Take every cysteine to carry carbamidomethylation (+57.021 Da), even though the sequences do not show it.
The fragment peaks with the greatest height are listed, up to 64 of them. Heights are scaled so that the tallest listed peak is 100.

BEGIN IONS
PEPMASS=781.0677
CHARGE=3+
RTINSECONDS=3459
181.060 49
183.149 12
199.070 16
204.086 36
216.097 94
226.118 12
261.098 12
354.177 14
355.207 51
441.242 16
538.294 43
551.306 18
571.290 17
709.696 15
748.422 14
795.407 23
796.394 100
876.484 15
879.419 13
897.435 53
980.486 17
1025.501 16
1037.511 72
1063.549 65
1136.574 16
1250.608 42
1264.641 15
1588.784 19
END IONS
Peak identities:
796.39 y7
216.10 b2
1063.55 y21++
897.44 y8
355.21 y3
538.29 int(PPGTGK)
1250.61 y12
1588.78 y15
571.29 y5
199.07 b2-NH3
441.24 int(PGTGK)
1025.50 y9
354.18 int(QGPA)
879.42 y8-H2O
226.12 int(QP)
Peptide candidates: {"SQPPGTGKPIQGPAQTPQTDHAK": "strong"}
Modifications: none | Chemical formula: C100H161N31O34 | Calculated mass: 2340.1822 Da | Precursor error: -0.4 ppm | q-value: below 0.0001 | Neutral mass: 2340.181 Da | Order not shown by the fragments: S1-Q2, P3-K8, P9-Q11, G12-A14, P17-Q18, T19-D20, H21-K23

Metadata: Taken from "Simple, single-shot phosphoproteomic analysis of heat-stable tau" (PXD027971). The study's record names Macaca mulatta and Rattus norvegicus. The sample: material: dorsolateral prefrontal cortex; time: 19.5 years of age; age group: aged, low tau phosphorylation; extract: heat-stable fraction, total lysate (unenriched). The sample was digested using trypsin. Spectra from Q Exactive.